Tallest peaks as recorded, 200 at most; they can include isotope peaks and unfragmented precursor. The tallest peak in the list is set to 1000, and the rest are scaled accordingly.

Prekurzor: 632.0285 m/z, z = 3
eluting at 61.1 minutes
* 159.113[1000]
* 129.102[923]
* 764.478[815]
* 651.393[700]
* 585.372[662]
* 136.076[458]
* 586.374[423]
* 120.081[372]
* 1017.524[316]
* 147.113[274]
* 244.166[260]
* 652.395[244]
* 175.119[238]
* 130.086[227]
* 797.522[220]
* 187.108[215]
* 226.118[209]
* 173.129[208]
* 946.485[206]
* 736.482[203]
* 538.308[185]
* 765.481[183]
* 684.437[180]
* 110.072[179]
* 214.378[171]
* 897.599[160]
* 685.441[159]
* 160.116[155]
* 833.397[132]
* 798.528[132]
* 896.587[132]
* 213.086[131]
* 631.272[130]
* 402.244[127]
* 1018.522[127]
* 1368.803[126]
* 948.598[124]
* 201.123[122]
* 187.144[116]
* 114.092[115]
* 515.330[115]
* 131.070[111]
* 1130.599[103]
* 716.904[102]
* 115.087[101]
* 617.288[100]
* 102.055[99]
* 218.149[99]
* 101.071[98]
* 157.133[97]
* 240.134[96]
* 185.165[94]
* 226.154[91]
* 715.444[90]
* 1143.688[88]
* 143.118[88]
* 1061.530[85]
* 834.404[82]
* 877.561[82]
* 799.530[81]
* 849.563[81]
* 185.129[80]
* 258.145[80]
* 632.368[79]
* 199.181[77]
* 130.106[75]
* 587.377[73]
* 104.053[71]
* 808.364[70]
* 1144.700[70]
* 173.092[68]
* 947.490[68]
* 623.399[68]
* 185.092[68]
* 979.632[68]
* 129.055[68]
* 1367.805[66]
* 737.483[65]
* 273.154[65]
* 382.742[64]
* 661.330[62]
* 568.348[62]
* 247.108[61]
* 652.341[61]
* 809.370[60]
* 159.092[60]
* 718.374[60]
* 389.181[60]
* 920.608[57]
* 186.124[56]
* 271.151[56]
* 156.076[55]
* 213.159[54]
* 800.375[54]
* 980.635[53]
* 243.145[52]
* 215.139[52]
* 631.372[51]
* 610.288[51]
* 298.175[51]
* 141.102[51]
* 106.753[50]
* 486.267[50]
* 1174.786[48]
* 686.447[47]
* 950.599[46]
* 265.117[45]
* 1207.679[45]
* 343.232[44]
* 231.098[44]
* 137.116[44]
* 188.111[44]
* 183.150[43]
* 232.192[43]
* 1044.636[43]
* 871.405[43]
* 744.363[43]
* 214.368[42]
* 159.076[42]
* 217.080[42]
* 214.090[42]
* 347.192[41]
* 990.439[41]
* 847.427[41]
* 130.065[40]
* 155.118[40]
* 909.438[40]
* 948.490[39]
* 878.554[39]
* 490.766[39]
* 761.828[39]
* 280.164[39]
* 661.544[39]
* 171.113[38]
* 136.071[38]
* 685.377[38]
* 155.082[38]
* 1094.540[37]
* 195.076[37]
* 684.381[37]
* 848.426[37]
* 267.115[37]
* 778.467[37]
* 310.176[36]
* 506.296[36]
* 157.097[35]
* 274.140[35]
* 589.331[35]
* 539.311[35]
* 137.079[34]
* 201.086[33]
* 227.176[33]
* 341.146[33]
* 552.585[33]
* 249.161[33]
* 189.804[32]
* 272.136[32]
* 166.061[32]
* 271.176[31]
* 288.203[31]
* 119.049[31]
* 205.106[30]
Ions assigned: none made
Top candidate: not identified
Observed mass: 1893.064 Da

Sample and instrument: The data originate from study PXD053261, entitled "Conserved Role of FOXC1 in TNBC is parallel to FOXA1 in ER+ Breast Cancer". The sample originates from Homo sapiens. Sample conditions: strain: Hs578t; material: cells (chromatin lysate); health: triple-negative breast cancer; medium: DMEM/F-12 with 10% FBS; treatment: anti-FOXC1 pull-down; extract: RIME immunoprecipitation, on-bead tryptic digest. Peptides were generated by digestion with trypsin. Tandem mass spectra were obtained on Q Exactive HF by means of HCD fragmentation.